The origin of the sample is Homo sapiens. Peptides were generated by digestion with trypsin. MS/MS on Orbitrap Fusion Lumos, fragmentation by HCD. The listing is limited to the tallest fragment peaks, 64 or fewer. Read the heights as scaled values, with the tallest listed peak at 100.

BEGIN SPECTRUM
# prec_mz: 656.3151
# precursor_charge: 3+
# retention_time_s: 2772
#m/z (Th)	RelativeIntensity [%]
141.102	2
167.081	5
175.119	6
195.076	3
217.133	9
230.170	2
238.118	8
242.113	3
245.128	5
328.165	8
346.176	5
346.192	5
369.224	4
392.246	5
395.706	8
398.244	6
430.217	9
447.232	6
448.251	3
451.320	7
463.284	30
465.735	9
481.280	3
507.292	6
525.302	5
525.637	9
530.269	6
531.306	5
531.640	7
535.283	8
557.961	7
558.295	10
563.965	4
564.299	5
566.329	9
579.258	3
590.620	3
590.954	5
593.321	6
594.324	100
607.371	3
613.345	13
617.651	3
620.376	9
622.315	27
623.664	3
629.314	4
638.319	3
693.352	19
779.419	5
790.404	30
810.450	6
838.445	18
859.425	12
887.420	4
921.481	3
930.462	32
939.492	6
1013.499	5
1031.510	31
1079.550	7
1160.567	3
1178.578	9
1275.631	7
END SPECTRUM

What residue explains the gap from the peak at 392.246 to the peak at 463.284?
The observed gap, 71.038, agrees with the residue mass of alanine (A), 71.037.

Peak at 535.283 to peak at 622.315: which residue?
The two peaks differ by 87.032; this matches serine (S), residue mass 87.032.

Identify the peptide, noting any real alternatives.
[TMTpro]-SAMPFTAS[Phospho]PASSTTAR (0.99)

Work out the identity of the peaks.
594.324: b3, 930.462: y10-H3PO4, 1031.510: y11-H3PO4, 790.404: y8, 463.284: b2, 622.315: y6, 693.352: y7, 838.445: b5, 859.425: y9-H3PO4, 430.217: y9-H3PO4++, 465.735: y10-H3PO4++, 1178.578: y12-H3PO4, 566.329: a3, 217.133: internal PF-CO, 535.283: y5, 395.706: y8++, 328.165: internal PFT-H2O, 1275.631: y13-H3PO4, 1079.550: b8-H3PO4, 939.492: b6, 175.119: y1, 810.450: a5, 245.128: internal PF, 392.246: b1, 346.176: internal PFT, 921.481: b6-H2O, 448.251: y4, 638.319: y13-H3PO4++

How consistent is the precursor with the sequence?
Calculated m/z: 656.3137; error: +2.2 ppm.